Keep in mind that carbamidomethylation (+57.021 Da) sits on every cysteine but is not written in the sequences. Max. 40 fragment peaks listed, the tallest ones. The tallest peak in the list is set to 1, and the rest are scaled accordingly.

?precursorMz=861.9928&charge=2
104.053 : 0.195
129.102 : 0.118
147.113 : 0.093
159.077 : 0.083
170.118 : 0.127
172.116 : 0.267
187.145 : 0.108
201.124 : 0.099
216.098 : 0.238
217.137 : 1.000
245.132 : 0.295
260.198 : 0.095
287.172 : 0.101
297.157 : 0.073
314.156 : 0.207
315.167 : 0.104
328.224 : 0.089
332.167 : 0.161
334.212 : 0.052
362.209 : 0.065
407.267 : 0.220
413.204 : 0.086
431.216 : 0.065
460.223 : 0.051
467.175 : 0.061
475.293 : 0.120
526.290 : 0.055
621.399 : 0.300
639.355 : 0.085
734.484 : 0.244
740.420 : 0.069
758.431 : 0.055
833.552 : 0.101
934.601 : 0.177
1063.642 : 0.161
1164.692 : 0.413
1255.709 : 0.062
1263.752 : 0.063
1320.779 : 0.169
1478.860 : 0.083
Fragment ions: imm M = 104.053, y1-H2O = 129.102, y1 = 147.113, int. SA = 159.077, int. LS = 201.124, int. SAG = 216.098, a2 = 217.137, b2 = 245.132, y2 = 260.198, b3-H2O = 314.156, int. SAGV = 315.167, int. LK(hib) = 328.224, b3 = 332.167, int. K(hib)F-CO = 334.212, int. K(hib)F = 362.209, y3 = 407.267, int. VTET = 431.216, b5 = 460.223, int. LK(hib)F = 475.293, y4 = 621.399, y5 = 734.484, y6 = 833.552, y7 = 934.601, y8 = 1063.642, y9 = 1164.692, y10 = 1263.752, y11 = 1320.779, y13 = 1478.860
Candidate peptides:
1) MLSAGVTETVLK(hib)FLK [high]
PTMs: hydroxyisobutyrylation on K12 | Mass error: +4.2 ppm | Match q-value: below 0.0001 | Precursor neutral mass: 1721.971 Da | Residues the ladder does not order: M1-L2

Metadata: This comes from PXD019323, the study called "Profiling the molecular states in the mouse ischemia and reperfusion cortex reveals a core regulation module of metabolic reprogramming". Source organism: Mus musculus. Digestion enzyme: trypsin. The instrument in this experiment was Q Exactive Plus; ions were fragmented by HCD.